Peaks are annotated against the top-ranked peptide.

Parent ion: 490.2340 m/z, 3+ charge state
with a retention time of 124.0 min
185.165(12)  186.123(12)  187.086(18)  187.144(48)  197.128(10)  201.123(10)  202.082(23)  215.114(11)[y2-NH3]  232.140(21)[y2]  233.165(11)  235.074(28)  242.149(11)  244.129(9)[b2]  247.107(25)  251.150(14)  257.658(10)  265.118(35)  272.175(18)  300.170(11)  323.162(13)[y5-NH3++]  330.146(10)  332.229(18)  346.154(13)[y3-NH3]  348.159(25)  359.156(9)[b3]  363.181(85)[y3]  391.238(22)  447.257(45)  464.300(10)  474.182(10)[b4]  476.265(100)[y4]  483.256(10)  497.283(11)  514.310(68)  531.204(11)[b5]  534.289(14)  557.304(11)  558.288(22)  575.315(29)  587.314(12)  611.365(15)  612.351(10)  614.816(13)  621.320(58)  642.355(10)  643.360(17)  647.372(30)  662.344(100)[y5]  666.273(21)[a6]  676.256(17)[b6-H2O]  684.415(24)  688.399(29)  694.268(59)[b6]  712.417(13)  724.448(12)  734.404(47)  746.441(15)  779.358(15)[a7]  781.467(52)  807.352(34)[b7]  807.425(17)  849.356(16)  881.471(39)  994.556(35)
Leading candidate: KDDDGYIWIMGR (prob. 99%)
Modified residues: none; Precursor error: -1.0 ppm; Explained intensity: 33%; Cleavages seen: 9 of 11; Organism: Chlorobaculum tepidum; Precursor neutral mass: 1467.680 Da

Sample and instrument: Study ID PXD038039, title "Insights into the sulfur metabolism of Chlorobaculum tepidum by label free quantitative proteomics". Sampled organism(s): Chlorobaculum tepidum TLS. The sample: material: whole cell lysate; time: 20 hours post incubation. The proteins had been digested by trypsin. Fragmentation was done with HCD.